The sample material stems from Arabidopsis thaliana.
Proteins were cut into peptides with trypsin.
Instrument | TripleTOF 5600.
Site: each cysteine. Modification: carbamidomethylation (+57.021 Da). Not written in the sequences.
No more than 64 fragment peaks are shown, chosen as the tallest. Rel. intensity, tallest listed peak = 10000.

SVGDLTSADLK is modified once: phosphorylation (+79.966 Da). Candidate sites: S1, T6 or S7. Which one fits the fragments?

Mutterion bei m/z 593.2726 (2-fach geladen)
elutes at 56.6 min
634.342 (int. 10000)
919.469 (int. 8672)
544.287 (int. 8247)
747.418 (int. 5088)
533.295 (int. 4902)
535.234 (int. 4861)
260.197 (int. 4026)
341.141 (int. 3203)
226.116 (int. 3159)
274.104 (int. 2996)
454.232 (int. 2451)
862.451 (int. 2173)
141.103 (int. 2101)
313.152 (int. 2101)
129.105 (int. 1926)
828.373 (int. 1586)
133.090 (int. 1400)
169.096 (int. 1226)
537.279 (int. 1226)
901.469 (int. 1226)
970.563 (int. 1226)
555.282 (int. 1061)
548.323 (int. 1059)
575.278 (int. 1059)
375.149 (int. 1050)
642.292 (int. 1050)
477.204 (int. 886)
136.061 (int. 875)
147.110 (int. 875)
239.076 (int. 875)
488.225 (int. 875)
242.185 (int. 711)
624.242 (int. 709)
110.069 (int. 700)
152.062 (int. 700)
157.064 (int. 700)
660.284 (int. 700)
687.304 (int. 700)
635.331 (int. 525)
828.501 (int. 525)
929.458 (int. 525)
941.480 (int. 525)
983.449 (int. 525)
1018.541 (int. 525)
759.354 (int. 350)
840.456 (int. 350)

Modified at S1: S[Phospho]VGDLTSADLK. Checked against y6 at 634.342, y7 at 747.418 and y9 at 919.469: S1 fits, no fit for T6. The signal assigned to y6 at 634.342, y7 at 747.418 and y9 at 919.469 is compatible with S1 and not with S7.

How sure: 0.99
Matched peaks: y1 = 147.110; b2-H3PO4 = 169.096; b3-H3PO4 = 226.116; a2 = 239.076; y2-H2O = 242.185; y2 = 260.197; int(SAD) = 274.104; b4-H3PO4 = 341.141; int(TSAD) = 375.149; b5-H3PO4 = 454.232; y5 = 533.295; prec-H3PO4++ = 544.287; b6-H3PO4 = 555.282; y6 = 634.342; y7 = 747.418; b9-H3PO4 = 828.373; y8 = 862.451; y9-H2O = 901.469; y9 = 919.469; y10 = 1018.541